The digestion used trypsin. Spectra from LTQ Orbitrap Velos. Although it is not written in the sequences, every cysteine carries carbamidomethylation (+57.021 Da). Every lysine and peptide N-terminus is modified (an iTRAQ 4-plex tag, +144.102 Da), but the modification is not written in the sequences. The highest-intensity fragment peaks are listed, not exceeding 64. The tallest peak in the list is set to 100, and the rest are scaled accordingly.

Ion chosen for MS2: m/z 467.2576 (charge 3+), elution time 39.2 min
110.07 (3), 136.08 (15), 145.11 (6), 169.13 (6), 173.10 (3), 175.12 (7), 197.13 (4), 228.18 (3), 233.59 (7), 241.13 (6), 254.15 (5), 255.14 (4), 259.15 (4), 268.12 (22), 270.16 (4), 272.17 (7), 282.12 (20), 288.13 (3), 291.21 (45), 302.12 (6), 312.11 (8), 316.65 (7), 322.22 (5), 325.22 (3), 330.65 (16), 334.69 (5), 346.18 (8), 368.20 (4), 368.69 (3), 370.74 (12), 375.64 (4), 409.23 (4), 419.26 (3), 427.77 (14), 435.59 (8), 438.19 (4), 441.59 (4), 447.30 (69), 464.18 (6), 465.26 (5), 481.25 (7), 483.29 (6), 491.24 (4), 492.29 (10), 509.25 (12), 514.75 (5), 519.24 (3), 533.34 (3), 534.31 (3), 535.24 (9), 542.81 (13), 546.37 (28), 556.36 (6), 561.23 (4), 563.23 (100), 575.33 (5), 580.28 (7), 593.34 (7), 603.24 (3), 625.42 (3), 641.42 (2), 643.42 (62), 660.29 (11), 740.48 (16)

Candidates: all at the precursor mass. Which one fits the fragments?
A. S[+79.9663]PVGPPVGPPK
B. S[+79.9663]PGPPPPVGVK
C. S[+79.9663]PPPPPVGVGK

Option B, S[+79.9663]PGPPPPVGVK. Matched b and y ions stand at 3 for A, 10 for B and 3 for C.

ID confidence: 99%
Peak assignments: [(145.11, "whole tag"), (169.13, "int. PV-CO"), (197.13, "int. PV"), (254.15, "int. PVG"), (291.21, "y1"), (312.11, "b1"), (322.22, "y5++"), (368.20, "b3-H3PO4"), (370.74, "y6++"), (438.19, "a3"), (447.30, "y3"), (465.26, "b4-H3PO4"), (535.24, "a4"), (546.37, "y4"), (563.23, "b4"), (643.42, "y5"), (660.29, "b5"), (740.48, "y6")]